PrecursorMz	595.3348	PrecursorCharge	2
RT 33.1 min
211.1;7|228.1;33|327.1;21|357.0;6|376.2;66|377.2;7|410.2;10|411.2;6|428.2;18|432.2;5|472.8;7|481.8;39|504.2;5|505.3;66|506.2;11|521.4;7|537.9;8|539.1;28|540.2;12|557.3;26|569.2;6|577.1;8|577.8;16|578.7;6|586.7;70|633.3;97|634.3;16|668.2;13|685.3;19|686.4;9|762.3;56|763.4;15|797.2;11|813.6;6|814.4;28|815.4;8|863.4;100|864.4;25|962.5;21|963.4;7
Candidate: LNVTEQEK(tmt)
Match probability: 99%
Modifications: a TMT 6/10/11-plex tag on K8 | Elemental formula: C48[13C]4H89N12[15N]O18 | Calculated monoisotopic mass: 1188.6553 Da | Intensity explained: 91% | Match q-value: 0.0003 | Protein: Alpha-enolase (ENO1, P06733) | Position in protein: 82-89 | Precursor neutral mass: 1188.655 Da | Residues the ladder does not order: L1-N2
Fragment matches: 211.1 -> b2-17; 228.1 -> b2; 327.1 -> b3; 376.2 -> y1; 377.2 -> y1 13C; 410.2 -> b4-18; 428.2 -> b4; 432.2 -> y5^2; 472.8 -> y6-18^2; 481.8 -> y6^2; 505.3 -> y2; 506.2 -> y2 13C; 539.1 -> y7^2 or b5-18; 557.3 -> b5; 586.7 -> p-18^2; 633.3 -> y3; 634.3 -> y3 13C; 668.2 -> b6-17; 685.3 -> b6; 686.4 -> b6 13C; 762.3 -> y4; 763.4 -> y4 13C; 797.2 -> b7-17; 814.4 -> b7; 815.4 -> b7 13C; 863.4 -> y5; 864.4 -> y5 13C; 962.5 -> y6; 963.4 -> y6 13C

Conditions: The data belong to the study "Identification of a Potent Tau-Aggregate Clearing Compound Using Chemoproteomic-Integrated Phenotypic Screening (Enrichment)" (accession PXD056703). Sampled organism(s): Homo sapiens. Live SH-SY5Y cells treated with probe (5 µM) ± competitor (25 µM) 30 min; lysis, CuAAC click to biotin-azide, MeOH/CHCl3 precipitation, reduction/alkylation, streptavidin enrichment, on-bead trypsin digestion, TMT labelling, fractionation; Orbitrap Fusion Lumos. Sample details: strain: SH-SY5Y; material: cell lysate; extract: streptavidin enrichment of probe-labelled proteins. Enzyme: trypsin. Spectra were acquired by CID fragmentation; the instrument was Orbitrap Fusion Lumos. Fragments were measured at unit resolution, so match them within 0.5 m/z.